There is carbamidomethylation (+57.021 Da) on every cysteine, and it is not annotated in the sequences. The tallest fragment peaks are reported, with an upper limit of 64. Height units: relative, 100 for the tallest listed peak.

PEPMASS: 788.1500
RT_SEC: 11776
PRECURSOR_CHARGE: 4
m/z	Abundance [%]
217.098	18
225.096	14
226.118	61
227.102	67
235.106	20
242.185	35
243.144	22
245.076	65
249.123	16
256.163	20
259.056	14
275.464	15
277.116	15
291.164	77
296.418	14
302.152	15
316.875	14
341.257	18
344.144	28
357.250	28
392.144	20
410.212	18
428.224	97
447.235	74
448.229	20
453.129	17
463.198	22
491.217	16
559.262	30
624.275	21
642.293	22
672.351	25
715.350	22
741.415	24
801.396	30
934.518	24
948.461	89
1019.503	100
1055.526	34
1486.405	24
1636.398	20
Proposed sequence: IKVDEFVTHNLSFDEINKAFELMHSGK with an M+1 precursor (probable, 85%)
Calculated monoisotopic mass: 3147.5699 Da | Protein: Alcohol dehydrogenase class-3 (ADH5, P11766) | Location: 340-366
Assigned peaks: 242.185 (b2), 291.164 (y3), 341.257 (b3), 344.144 (VDE internal), 392.144 (DEF internal), 410.212 (y4-H2O), 428.224 (y4), 491.217 (VDEF internal), 559.262 (y5), 672.351 (y6), 801.396 (y7), 948.461 (y8), 1019.503 (y9)

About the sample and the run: Organism(s): Homo sapiens. Experimental condition: material: colon mucosa biopsy (sigmoid); clinical group: ulcerative colitis (non-inflamed tissue); method: nanoLC C18, Q Exactive Plus, positive DDA, label-free. Proteolytic enzyme: trypsin. Fragmentation by HCD.